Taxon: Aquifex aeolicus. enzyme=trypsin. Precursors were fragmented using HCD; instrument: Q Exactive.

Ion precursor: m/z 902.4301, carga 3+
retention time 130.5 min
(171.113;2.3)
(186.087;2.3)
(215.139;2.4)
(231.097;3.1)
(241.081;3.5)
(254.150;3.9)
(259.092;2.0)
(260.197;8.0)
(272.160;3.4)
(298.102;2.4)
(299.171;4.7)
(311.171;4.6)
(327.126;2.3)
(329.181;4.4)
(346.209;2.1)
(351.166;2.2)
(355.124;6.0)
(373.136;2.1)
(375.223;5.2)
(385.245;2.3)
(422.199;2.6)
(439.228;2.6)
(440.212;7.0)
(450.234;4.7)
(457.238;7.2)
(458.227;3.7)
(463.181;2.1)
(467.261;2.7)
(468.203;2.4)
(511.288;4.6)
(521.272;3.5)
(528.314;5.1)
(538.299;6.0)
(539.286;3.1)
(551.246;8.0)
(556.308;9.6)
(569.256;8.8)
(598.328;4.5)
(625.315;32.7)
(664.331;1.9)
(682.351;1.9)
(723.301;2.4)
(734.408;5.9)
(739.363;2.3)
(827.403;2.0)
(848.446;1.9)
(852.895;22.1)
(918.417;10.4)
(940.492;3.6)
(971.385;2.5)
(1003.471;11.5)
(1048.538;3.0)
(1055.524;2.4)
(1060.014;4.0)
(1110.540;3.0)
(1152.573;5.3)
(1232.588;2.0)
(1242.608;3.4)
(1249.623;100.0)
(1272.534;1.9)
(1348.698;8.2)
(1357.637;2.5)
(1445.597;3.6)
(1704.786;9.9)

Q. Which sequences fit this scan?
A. EEGGLTIGIMPSYDGHEANPYVDIK - 99%

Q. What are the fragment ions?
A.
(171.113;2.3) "n/a"
(186.087;2.3) "n/a"
(215.139;2.4) "n/a"
(231.097;3.1) "a2"
(241.081;3.5) "b2-H2O"
(254.150;3.9) "n/a"
(259.092;2.0) "b2"
(260.197;8.0) "y2"
(272.160;3.4) "n/a"
(298.102;2.4) "b3-H2O"
(299.171;4.7) "n/a"
(311.171;4.6) "n/a"
(327.126;2.3) "n/a"
(329.181;4.4) "n/a"
(346.209;2.1) "n/a"
(351.166;2.2) "n/a"
(355.124;6.0) "b4-H2O"
(373.136;2.1) "b4"
(375.223;5.2) "y3"
(385.245;2.3) "int(GLTI)"
(422.199;2.6) "n/a"
(439.228;2.6) "n/a"
(440.212;7.0) "n/a"
(450.234;4.7) "n/a"
(457.238;7.2) "n/a"
(458.227;3.7) "n/a"
(463.181;2.1) "int(PSYD)"
(467.261;2.7) "n/a"
(468.203;2.4) "n/a"
(511.288;4.6) "n/a"
(521.272;3.5) "n/a"
(528.314;5.1) "n/a"
(538.299;6.0) "n/a"
(539.286;3.1) "n/a"
(551.246;8.0) "n/a"
(556.308;9.6) "n/a"
(569.256;8.8) "b6-H2O"
(598.328;4.5) "n/a"
(625.315;32.7) "n/a"
(664.331;1.9) "n/a"
(682.351;1.9) "n/a"
(723.301;2.4) "n/a"
(734.408;5.9) "y6"
(739.363;2.3) "b8-H2O"
(827.403;2.0) "n/a"
(848.446;1.9) "y7"
(852.895;22.1) "y15(2+)"
(918.417;10.4) "y16(2+)"
(940.492;3.6) "n/a"
(971.385;2.5) "n/a"
(1003.471;11.5) "y18(2+)"
(1048.538;3.0) "y9"
(1055.524;2.4) "n/a"
(1060.014;4.0) "y19(2+)"
(1110.540;3.0) "y20(2+)"
(1152.573;5.3) "n/a"
(1232.588;2.0) "n/a"
(1242.608;3.4) "y11"
(1249.623;100.0) "n/a"
(1272.534;1.9) "n/a"
(1348.698;8.2) "n/a"
(1357.637;2.5) "y12"
(1445.597;3.6) "n/a"
(1704.786;9.9) "y15"
Probably mixed in: ASLGQVPPDLSSMYLAR (2+, m/z 902.97): 272.160 is b3; 329.181 is b4; 457.238 is b5; 556.308 is b6; 827.403 is y7; 940.492 is y8; 1055.524 is y9; 1152.573 is y10; 1249.623 is y11; 1348.698 is y12